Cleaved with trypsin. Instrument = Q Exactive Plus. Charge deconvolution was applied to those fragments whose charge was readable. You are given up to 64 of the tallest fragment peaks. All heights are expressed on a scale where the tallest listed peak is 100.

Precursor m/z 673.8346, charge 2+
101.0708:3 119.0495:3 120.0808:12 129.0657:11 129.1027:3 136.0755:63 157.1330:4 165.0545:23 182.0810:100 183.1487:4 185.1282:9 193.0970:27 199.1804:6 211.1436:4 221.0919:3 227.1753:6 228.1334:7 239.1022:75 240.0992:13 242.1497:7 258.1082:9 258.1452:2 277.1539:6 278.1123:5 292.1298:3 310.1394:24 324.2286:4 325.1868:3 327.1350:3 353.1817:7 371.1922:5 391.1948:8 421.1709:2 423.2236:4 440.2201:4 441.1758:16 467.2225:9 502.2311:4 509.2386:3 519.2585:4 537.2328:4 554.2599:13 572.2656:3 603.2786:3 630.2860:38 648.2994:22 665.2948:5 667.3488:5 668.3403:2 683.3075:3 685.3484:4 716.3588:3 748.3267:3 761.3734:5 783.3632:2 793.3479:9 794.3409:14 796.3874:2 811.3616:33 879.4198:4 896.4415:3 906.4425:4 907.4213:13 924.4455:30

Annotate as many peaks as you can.
182.0810 is y1 +Y; 239.1022 is y2 +G; 310.1394 is y3 +A; 423.2236 is y4 +I; 258.1082 is b2 +EQ; 371.1922 is b3 +I; 648.2994 is b5 +NY; 811.3616 is b6 +Y; 924.4455 is b7 +L; 221.0919 is y2-H2O; 292.1298 is y3-H2O; 240.0992 is b2-H2O; 353.1817 is b3-H2O; 467.2225 is b4-H2O; 630.2860 is b5-H2O; 793.3479 is b6-H2O; 794.3409 is b6-NH3; 906.4425 is b7-H2O; 907.4213 is b7-NH3; 783.3632 is a6; 129.0657 is internal AG; 157.1330 is internal IA-CO; 185.1282 is internal IA; 199.1804 is internal LI-CO; 227.1753 is internal LI; 228.1334 is internal IN; 242.1497 is internal QI; 277.1539 is internal YL; 278.1123 is internal NY; 327.1350 is internal YY; 391.1948 is internal INY; 440.2201 is internal YYL; 441.1758 is internal NYY; 519.2585 is internal QINY; 554.2599 is internal INYY; 101.0708 is Imm-Q; 136.0755 is Imm-Y

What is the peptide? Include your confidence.
EQINYYLIAGY - confident

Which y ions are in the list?
y1, y2, y3 and y4.